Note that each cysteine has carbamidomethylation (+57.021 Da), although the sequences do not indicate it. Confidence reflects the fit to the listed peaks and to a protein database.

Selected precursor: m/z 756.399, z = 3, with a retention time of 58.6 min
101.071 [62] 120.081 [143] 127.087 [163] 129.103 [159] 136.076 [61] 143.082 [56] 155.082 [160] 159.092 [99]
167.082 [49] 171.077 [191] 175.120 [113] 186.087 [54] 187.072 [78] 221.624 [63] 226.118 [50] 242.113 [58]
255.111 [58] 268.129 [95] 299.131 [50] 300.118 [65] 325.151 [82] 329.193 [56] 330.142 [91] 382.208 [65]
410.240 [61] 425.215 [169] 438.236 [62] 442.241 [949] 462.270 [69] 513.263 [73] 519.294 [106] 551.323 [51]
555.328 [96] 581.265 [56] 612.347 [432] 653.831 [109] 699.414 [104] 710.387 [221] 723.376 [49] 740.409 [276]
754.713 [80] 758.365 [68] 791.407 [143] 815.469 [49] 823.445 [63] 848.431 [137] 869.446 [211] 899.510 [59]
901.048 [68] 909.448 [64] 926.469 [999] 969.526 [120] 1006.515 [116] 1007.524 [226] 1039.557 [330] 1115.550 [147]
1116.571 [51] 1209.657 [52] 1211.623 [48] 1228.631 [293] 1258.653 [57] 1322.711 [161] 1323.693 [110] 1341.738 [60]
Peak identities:
175.120: y1
329.193: y3
442.241: y4
221.624: y4²⁺
555.328: y5
612.347: y6
740.409: y7
869.446: y8
926.469: y9
1039.557: y10
1209.657: y12
1322.711: y13
710.387: y14²⁺
969.526: y20²⁺
330.142: b4
581.265: b7
791.407: b9
848.431: b10
1115.550: b13
1228.631: b14
1341.738: b15
425.215: y4-NH3
723.376: y7-NH3
909.448: y9-NH3
255.111: b3-H2O
1211.623: b14-NH3
1323.693: b15-H2O
127.087: GP-CO internal
143.082: P(+15.99)G-CO internal
155.082: GP internal
171.077: P(+15.99)G internal
186.087: QG internal
187.072: GE internal
268.129: GPP(+15.99) internal
325.151: GPP(+15.99)G internal
462.270: PPGPI internal
519.294: PPGPIG internal
551.323: PP(+15.99)GLIG internal
101.071: Imm-Q
Plausible peptides: {"GSQGPPGPIGPP(+15.99)GLIGEQGIP(+15.99)GPR": 0.90}
PTMs: oxidation on P12 and oxidation on P21 | Chemical formula: C99H159N29O32 | Calculated monoisotopic mass: 2266.1706 Da | Protein match: Collagen alpha-3(VI) chain (Col6a3, E9PWQ3) | Protein positions: 2225-2248 | Organism: Mus musculus

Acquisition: Sampled organism(s): Mus musculus. Sample conditions: material: extracellular matrix deposited by neonatal dermal fibroblasts; genotype: wild type; extract: decellularized matrix, urea solubilized, deglycosylated, Lys-C/trypsin digest. The digestion used trypsin. The instrument in this experiment was LTQ Orbitrap Velos.